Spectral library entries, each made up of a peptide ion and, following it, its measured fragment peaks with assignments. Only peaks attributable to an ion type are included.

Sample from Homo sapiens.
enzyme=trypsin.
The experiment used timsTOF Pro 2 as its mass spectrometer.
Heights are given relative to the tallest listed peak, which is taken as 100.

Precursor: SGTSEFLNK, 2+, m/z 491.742
374.2350 | 10 (y3)
521.3050 | 36 (y4)
591.2390 | 12 (b6-H2O)
632.3440 | 5 (y5-H2O)
650.3520 | 50 (y5)
719.3710 | 4 (y6-H2O)
737.3780 | 100 (y6)
821.4050 | 5 (y7-NH3)
838.4260 | 32 (y7)
877.4350 | 26 (y8-H2O)
895.4510 | 23 (y8)
Posterior probability: 99%

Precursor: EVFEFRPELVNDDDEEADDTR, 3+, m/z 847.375
276.1650 | 8 (y2)
506.2220 | 17 (y4)
577.2580 | 19 (y5)
647.7340 | 26 (y11²⁺)
706.2960 | 30 (y6)
790.3910 | 9 (b6-H2O)
808.3990 | 17 (b6)
835.3520 | 24 (y7)
950.3570 | 16 (y8)
1016.4920 | 14 (b8-H2O)
1065.3910 | 18 (y9)
1129.5601 | 22 (b9-H2O)
1147.5680 | 12 (b9)
1180.4170 | 16 (y10)
1229.6281 | 21 (b10-NH3)
1246.6591 | 18 (b10)
1294.4730 | 14 (y11)
1393.5540 | 14 (y12)
1705.7860 | 12 (b14)
1732.7170 | 13 (y15)
1946.8480 | 8 (b16-NH3)
2035.9000 | 32 (y17)
2164.9241 | 19 (y18)
2311.9900 | 100 (y19)
Posterior probability: 99%

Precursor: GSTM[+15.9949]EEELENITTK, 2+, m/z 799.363
458.1860 | 5 (b5-CH4SO)
576.3310 | 10 (y5)
705.3740 | 14 (y6)
762.2510 | 5 (b7-H2O)
818.4590 | 8 (y7)
947.5020 | 16 (y8)
1076.5380 | 14 (y9)
1136.4360 | 4 (b10)
1205.5930 | 7 (y10)
1352.6121 | 20 (y11)
1453.6620 | 22 (y12)
1597.7180 | 100 (p)
Posterior probability: 99%